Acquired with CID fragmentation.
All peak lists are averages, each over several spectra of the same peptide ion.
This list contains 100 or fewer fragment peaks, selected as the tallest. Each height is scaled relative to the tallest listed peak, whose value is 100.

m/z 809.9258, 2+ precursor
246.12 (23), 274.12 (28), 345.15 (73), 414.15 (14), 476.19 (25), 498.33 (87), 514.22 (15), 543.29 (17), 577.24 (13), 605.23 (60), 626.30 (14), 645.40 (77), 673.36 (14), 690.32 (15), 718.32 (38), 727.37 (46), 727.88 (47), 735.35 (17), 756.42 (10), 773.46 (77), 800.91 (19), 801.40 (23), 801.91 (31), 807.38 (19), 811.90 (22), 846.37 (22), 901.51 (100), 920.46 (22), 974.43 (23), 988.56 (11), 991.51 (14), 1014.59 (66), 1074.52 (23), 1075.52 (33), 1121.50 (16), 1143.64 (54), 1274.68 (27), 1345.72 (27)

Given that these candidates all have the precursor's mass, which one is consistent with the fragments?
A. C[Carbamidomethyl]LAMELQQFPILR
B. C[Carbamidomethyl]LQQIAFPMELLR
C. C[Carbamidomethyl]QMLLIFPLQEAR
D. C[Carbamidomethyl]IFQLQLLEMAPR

The answer is A. Matched b and y ions per candidate: 17 for A, 3 for B, 0 for C and 3 for D.

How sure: very strong
Assigned peaks:
901.51	y7
498.33	y4
645.40	y5
773.46	y6
345.15	b3
1014.59	y8
605.23	b5
1143.64	y9
718.32	b6
801.91	parent-NH3++ isotope
274.12	b2
1345.72	y11
1274.68	y10
476.19	b4
974.43	b8
246.12	a2
801.40	parent-NH3++
846.37	b7
800.91	parent-H2O++
1121.50	b9
690.32	a6
673.36	y11++
577.24	a5
756.42	y6-NH3